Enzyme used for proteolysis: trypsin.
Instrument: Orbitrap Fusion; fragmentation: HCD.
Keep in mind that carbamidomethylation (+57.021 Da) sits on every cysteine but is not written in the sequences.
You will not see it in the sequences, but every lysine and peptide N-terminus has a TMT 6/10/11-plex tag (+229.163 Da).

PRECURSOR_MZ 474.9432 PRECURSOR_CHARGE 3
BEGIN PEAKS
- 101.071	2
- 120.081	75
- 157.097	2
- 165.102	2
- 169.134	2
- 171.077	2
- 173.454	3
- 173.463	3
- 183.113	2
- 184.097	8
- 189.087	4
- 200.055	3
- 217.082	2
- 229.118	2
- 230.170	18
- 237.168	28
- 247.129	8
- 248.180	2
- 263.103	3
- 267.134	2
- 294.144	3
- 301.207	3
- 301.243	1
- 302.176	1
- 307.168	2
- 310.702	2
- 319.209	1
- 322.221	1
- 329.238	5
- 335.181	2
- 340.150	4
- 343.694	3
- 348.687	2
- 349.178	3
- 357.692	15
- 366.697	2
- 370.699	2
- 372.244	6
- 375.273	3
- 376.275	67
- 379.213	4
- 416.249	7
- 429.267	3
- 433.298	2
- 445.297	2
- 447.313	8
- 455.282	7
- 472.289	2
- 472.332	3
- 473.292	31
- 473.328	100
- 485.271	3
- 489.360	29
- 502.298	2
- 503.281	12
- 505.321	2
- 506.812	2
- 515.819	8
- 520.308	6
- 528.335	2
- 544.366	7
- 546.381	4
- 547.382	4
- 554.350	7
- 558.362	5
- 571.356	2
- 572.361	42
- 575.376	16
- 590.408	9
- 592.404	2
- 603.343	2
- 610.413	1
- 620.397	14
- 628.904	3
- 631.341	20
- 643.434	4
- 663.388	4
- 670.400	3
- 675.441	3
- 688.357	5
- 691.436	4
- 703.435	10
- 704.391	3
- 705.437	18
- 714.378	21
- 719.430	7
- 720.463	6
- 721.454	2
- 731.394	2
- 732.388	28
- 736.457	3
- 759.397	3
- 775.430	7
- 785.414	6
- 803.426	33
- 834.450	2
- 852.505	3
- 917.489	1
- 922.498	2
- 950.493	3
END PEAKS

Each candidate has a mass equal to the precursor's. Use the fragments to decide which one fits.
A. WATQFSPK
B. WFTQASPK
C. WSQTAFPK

C, WSQTAFPK. Counting the matched b and y ions gives 5 for A, 5 for B and 12 for C.

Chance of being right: 99%
Fragment assignments: 101.071 -> immonium Q; 120.081 -> immonium F; 230.170 -> tag ion; 237.168 -> y2 2+; 310.702 -> y3 2+; 376.275 -> y1; 416.249 -> b1; 473.328 -> y2; 485.271 -> b2-H2O; 503.281 -> b2; 603.343 -> a3; 620.397 -> y3; 631.341 -> b3; 691.436 -> y4; 704.391 -> a4; 714.378 -> b4-H2O; 732.388 -> b4; 775.430 -> a5; 785.414 -> b5-H2O; 803.426 -> b5; 922.498 -> a6; 950.493 -> b6